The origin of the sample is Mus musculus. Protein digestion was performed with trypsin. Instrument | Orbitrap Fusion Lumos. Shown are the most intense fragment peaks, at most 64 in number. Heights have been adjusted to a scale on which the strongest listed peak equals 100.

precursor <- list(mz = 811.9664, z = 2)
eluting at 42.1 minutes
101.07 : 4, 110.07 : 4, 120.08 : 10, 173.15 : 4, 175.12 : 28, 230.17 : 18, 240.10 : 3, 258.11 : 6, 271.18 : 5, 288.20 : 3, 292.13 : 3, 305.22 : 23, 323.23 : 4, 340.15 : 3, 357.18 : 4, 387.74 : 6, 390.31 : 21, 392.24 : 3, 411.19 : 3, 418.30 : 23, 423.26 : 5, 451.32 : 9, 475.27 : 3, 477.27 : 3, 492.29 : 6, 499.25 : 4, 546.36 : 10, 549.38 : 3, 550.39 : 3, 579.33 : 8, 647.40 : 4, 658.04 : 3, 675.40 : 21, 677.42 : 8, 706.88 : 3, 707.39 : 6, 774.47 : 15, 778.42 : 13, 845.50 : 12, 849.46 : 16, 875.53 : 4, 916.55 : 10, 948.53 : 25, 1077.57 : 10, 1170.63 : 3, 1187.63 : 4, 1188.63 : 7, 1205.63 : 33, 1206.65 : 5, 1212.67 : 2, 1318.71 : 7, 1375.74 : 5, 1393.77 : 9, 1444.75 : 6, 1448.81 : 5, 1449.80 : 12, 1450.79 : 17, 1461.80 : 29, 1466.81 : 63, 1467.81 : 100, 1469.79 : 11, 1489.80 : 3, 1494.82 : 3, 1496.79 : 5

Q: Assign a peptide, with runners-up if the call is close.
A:
#1 [TMTpro]-IQEVAAQSGFIR 99%

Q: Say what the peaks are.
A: y11 = 1205.63 | y1 = 175.12 | y9 = 948.53 | b1 = 418.30 | intact tag = 305.22 | a1 = 390.31 | b3 = 675.40 | y8 = 849.46 | b4 = 774.47 | y7 = 778.42 | b5 = 845.50 | y10 = 1077.57 | imm F = 120.08 | b6 = 916.55 | b2 = 546.36 | y5 = 579.33 | b10-17 = 1318.71 | internal-QE = 258.11 | y4 = 492.29 | y6 = 707.39 | b11 = 1448.81 | y2-17 = 271.18 | y11-18 = 1187.63 | internal-QEV = 357.18 | a3 = 647.40 | imm Q = 101.07 | y4-17 = 475.27 | internal-QE-18 = 240.10 | y2 = 288.20 | internal-SGF = 292.13